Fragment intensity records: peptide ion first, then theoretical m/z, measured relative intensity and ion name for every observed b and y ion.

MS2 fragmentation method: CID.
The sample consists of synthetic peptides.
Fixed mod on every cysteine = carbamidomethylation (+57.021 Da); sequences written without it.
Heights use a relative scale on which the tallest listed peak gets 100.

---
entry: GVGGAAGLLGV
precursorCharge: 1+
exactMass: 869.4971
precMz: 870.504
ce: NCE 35
moz: [271.140, 288.192, 342.177, 401.276, 413.214, 458.297, 470.236, 529.334, 583.320, 600.372, 657.393, 696.404, 714.414, 753.425, 813.483]
RelativeIntensity: [1, 1, 1, 1, 4, 4, 3, 8, 31, 2, 3, 100, 21, 34, 1]
annotation: ["b4", "y3", "b5", "y4", "b6", "y5", "b7", "y6", "b8", "y7", "y8", "b9", "y9", "b10", "y10"]

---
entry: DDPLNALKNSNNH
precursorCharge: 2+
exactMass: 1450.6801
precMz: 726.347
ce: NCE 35
moz: [231.061, 270.120, 328.114, 357.170, 384.163, 434.232, 441.198, 449.230, 471.195, 491.254, 506.252, 534.770, 555.241, 562.794, 585.238, 611.320, 626.278, 648.813, 668.834, 713.333, 739.362, 826.417, 867.457, 897.454, 981.500, 1011.497, 1068.532, 1124.581, 1182.575, 1221.633, 1296.618, 1336.660]
RelativeIntensity: [1, 1, 2, 1, 1, 1, 1, 1, 2, 1, 5, 1, 2, 1, 8, 100, 6, 1, 18, 8, 4, 8, 1, 7, 1, 7, 1, 1, 2, 1, 4, 1]
annotation: ["b2", "y2", "b3", "y6^2", "y3", "b8^2", "b4", "y8^2", "y4", "b9^2", "y9^2", "b10^2", "b5", "y10^2", "y5", "y11^2", "b6", "b12^2", "y12^2", "y6", "b7", "y7", "b8", "y8", "b9", "y9", "b10", "y10", "b11", "y11", "b12", "y12"]

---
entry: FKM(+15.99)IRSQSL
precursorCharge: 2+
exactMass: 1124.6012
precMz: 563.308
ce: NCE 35
moz: [219.134, 276.171, 346.699, 347.193, 352.208, 390.215, 423.206, 434.225, 454.245, 489.774, 497.761, 536.290, 590.326, 692.391, 703.410, 779.423, 850.445, 907.482, 978.540, 994.514]
RelativeIntensity: [5, 38, 1, 1, 1, 2, 12, 3, 24, 26, 31, 10, 24, 11, 45, 4, 100, 10, 1, 1]
annotation: ["y2", "b2", "b5^2", "y3", "y6^2", "b6^2", "b3", "y4", "b7^2", "y8^2", "b8^2", "b4", "y5", "b5", "y6", "b6", "y7", "b7", "y8", "b8"]